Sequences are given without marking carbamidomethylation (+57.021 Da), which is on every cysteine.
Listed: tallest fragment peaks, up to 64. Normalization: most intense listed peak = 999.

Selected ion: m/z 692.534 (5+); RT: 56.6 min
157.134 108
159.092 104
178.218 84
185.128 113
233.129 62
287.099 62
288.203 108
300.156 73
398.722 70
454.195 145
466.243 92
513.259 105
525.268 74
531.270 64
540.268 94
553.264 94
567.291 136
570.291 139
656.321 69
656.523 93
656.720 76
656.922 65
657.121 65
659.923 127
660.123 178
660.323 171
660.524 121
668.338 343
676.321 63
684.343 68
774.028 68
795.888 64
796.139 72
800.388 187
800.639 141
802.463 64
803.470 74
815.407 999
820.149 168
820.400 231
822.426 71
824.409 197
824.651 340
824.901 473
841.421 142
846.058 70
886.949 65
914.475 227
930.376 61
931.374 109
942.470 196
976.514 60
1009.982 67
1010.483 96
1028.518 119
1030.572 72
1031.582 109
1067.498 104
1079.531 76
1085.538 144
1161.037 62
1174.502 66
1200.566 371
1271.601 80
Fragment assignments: 288.203 [y2 +LR]; 841.421 [y6]; 942.470 [y7 +T]; 1079.531 [y8 +H]; 540.268 [y8++]; 822.426 [y12++]; 886.949 [y13++ +E]; 1009.982 [y15++ +DM]; 1067.498 [y16++ +D]; 774.028 [y17+++ +W]; 233.129 [a2]; 159.092 [Imm-W]; 1010.483 [y15++ iso1]
ID: YPIEHGIITNWDDMEKIWHHTFYNELR as its M+1 isotope, tentative, 60%; or YPIEHGIITN(deam)WDDMEKIWHHTFYNELR, speculative, 25%; or other, speculative, 15%
Deamidation and a 13C precursor both add about 1 Da.
Measured neutral mass: 3457.634 Da (M+1 peak)

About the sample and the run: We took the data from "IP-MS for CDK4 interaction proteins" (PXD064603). This one is from Homo sapiens. HEK-293T cells transfected with Flag-CDK4 or Flag empty vector for 48 h, NP-40 lysis, Flag M2-agarose immunoprecipitation, SDS-PAGE, in-gel digestion; Orbitrap Fusion Lumos LC-MS/MS. Proteolysis: trypsin. MS instrument: Orbitrap Fusion Lumos | fragmentation: HCD.